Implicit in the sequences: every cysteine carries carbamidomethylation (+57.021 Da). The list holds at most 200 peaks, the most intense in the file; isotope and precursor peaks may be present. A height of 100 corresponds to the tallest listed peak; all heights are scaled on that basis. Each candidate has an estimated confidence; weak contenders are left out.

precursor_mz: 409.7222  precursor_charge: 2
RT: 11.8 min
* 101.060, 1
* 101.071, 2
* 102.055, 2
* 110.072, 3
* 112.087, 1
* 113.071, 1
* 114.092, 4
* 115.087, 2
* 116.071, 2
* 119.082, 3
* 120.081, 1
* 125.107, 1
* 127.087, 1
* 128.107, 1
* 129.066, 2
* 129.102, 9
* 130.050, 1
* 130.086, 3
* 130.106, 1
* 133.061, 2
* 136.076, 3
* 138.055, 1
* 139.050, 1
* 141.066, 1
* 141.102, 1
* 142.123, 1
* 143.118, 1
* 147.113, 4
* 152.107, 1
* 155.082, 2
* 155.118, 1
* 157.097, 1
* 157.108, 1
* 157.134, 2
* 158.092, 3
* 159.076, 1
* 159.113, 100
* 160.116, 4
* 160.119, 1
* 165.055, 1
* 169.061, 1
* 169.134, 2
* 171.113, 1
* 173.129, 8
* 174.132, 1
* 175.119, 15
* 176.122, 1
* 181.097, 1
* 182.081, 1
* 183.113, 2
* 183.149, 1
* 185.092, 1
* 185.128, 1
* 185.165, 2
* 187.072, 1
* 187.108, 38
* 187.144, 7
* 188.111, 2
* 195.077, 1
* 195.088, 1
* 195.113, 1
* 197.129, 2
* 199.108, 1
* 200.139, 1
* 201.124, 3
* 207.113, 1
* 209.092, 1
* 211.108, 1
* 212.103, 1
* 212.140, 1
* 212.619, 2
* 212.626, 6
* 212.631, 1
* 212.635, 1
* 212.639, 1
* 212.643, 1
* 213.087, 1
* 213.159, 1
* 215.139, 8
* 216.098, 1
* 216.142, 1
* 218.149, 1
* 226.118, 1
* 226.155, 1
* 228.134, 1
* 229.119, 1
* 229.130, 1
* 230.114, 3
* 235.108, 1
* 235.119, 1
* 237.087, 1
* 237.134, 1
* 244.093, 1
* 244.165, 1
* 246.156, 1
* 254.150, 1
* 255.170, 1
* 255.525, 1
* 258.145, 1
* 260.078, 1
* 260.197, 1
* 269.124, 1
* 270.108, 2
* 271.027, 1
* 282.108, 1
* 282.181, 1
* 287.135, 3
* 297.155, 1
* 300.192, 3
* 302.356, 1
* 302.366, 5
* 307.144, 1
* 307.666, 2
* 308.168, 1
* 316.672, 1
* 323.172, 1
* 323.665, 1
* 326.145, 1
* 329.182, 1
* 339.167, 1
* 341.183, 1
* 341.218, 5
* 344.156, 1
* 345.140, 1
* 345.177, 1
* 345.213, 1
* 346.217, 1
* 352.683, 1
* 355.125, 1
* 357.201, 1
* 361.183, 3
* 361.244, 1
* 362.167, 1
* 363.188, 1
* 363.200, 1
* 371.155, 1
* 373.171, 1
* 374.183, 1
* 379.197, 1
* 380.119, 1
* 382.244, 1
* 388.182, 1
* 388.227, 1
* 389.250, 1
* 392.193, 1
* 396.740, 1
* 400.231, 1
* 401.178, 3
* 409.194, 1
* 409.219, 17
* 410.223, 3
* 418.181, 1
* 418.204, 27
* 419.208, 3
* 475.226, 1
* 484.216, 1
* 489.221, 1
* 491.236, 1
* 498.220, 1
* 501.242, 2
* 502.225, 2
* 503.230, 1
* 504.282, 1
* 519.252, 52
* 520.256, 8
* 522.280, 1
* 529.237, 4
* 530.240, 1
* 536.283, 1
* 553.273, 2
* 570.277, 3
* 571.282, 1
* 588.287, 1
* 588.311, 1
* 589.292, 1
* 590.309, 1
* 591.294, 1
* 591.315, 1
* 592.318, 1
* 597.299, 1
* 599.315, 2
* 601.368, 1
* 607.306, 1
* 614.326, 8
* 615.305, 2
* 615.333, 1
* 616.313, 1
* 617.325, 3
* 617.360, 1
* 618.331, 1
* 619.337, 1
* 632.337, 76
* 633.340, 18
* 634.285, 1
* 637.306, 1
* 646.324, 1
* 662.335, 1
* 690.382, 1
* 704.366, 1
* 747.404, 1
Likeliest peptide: SVLTGGER (85%); or none of these (15%)
Mods: none
Calculated mass: 817.4294 Da
Matched intensity: 69%
Neutral mass: 817.430 Da
Stretches of unproven order: S1-V2, G6-E7
Annotated peaks: [(175.119, "y1+"), (361.183, "y3+"), (418.204, "y4+"), (519.252, "y5+"), (632.337, "y6+"), (316.672, "y6++"), (187.108, "b2+"), (300.192, "b3+"), (157.108, "y1-H2O+"), (158.092, "y1-NH3+"), (287.135, "y2-NH3+"), (344.156, "y3-NH3+"), (401.178, "y4-NH3+"), (501.242, "y5-H2O+"), (502.225, "y5-NH3+"), (614.326, "y6-H2O+"), (615.305, "y6-NH3+"), (307.666, "y6-H2O++"), (357.201, "y7-H2O++"), (282.181, "b3-H2O+"), (159.113, "a2+"), (141.066, "TG-H2O internal"), (159.076, "TG internal"), (169.061, "GE-H2O internal"), (185.165, "VL-CO internal"), (187.072, "GE internal"), (187.144, "LT-CO internal"), (197.129, "LT-H2O internal"), (213.159, "VL internal"), (215.139, "LT internal"), (216.098, "TGG internal"), (244.093, "GGE internal"), (329.182, "LTGG internal"), (345.140, "TGGE internal"), (102.055, "immonium E"), (112.087, "immonium R-NH3"), (160.116, "a2+ isotope"), (176.122, "y1+ isotope"), (188.111, "b2+ isotope"), (216.142, "LT internal isotope"), (308.168, "y6-H2O++ isotope"), (419.208, "y4+ isotope"), (503.230, "y5-NH3+ isotope"), (520.256, "y5+ isotope"), (615.333, "y6-H2O+ isotope"), (616.313, "y6-NH3+ isotope"), (633.340, "y6+ isotope")]

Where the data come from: Species of origin: Legionella pneumophila. Protein digestion was performed with trypsin. Instrument: Q Exactive, HCD.